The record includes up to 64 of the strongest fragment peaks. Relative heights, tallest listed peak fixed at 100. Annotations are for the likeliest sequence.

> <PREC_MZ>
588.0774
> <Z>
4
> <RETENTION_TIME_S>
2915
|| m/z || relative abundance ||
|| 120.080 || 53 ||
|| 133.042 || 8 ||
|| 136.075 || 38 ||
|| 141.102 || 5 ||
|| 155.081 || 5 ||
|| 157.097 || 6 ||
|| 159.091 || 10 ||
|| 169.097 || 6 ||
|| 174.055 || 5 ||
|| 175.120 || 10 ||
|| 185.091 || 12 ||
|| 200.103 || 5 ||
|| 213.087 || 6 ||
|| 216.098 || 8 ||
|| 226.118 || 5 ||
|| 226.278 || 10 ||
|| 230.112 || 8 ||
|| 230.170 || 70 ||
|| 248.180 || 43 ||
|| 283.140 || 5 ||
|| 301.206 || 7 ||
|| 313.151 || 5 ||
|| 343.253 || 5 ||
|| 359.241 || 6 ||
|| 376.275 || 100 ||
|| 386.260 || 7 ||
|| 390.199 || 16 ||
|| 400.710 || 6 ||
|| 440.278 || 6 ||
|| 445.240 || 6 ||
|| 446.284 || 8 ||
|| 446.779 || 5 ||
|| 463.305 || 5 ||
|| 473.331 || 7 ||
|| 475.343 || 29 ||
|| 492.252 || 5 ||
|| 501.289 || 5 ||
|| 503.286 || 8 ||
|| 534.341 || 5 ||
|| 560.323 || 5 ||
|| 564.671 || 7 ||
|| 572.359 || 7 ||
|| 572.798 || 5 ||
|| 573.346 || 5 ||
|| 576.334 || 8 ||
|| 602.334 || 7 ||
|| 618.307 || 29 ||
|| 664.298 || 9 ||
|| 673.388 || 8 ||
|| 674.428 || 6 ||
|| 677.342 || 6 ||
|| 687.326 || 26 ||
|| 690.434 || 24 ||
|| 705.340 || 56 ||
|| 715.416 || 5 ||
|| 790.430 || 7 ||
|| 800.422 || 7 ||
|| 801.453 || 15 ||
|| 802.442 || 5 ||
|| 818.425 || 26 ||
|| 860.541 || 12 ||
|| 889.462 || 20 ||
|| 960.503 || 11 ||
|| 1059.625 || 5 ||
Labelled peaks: 376.275 is y1 +K(tmt) | 475.343 is y2 +V | 690.434 is y4 +TN | 860.541 is y6 +GL | 1059.625 is y8 +AQ | 390.199 is b1 +(tmt)-C(cam) | 503.286 is b2 +L | 618.307 is b3 +D | 705.340 is b4 +S | 818.425 is b5 +I | 889.462 is b6 +A | 960.503 is b7 +A | 572.359 is y3-NH3 | 687.326 is b4-H2O | 800.422 is b5-H2O | 677.342 is a4 | 790.430 is a5 | 200.103 is int(QA) | 216.098 is int(TN) | 230.112 is int(TQ) | 133.042 is immonium C(cam) | 230.170 is intact tag
Call: (tmt)-C(cam)LDSIAATTQAQGLTNVK(tmt) - confident, 99%
Formula: C94[13C]8H175N25[15N]2O33S | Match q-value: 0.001 | Protein: Methyltransferase-like 26 (METTL26, Q96S19) | Position in protein: 63-80 | Species: Homo sapiens | Precursor neutral mass: 2348.280 Da

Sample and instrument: The specimen is from Homo sapiens. The proteins had been digested by trypsin. Instrument used: Orbitrap Fusion. Fragmentation used: HCD.